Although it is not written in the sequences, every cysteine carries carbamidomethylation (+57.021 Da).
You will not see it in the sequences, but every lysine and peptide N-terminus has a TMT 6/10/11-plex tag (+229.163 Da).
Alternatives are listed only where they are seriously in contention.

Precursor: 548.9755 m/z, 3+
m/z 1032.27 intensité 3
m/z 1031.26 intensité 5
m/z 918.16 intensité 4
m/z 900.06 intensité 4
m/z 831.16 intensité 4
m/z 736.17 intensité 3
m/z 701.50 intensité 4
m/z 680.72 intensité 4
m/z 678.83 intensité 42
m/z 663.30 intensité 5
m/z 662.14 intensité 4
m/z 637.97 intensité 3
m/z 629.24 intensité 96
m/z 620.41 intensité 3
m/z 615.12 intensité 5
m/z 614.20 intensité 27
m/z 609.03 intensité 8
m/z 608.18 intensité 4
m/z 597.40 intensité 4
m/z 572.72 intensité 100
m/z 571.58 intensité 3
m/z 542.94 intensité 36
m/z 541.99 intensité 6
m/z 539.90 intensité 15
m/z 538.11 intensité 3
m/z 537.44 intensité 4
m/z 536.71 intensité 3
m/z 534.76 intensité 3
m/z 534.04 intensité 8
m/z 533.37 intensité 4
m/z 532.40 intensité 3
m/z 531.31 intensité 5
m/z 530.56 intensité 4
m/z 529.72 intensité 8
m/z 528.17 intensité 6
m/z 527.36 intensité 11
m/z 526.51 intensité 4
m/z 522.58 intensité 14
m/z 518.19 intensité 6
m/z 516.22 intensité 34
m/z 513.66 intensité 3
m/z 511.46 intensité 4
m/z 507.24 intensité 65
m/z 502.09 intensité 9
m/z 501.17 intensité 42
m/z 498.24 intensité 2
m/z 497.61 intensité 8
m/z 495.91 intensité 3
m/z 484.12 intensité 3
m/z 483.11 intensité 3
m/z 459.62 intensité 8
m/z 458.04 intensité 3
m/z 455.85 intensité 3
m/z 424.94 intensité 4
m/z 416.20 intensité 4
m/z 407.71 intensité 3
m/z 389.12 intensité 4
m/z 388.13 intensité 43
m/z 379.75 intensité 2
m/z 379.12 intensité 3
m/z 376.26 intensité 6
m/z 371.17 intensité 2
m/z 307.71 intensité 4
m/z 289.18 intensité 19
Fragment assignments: 289.18 y2 +NR | 388.13 y3 +V | 501.17 y4 +I | 614.20 y5 +L | 609.03 y11++ | 831.16 b6 | 1031.26 b8 +SL | 516.22 b8++ | 572.72 b9++ +L | 629.24 b10++ +I | 678.83 b11++ +V | 507.24 b8-H2O++ | 542.94 precursor-H2O+++ | 389.12 y3 isotope | 502.09 y4 isotope | 615.12 y5 isotope | 1032.27 b8 isotope
What it could be:
* QATDDASLLIVNR (0.99)
Mods: only the fixed ones
Monoisotopic mass: 1643.9045 Da
Explained intensity: 71%
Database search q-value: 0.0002
Protein: E3 ubiquitin-protein ligase BRE1A (Rnf20, Q5DTM8)
Protein's organism: Mus musculus

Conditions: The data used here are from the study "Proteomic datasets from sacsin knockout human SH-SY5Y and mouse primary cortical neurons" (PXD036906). Taxonomy: Mus musculus. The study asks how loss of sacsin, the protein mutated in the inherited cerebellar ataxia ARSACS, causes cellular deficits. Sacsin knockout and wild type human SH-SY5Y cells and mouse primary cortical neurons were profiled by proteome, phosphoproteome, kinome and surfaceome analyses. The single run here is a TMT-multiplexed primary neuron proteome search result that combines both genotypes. The sample was digested using trypsin. Spectra were acquired by CID fragmentation. Fragment tolerance: 0.5 m/z.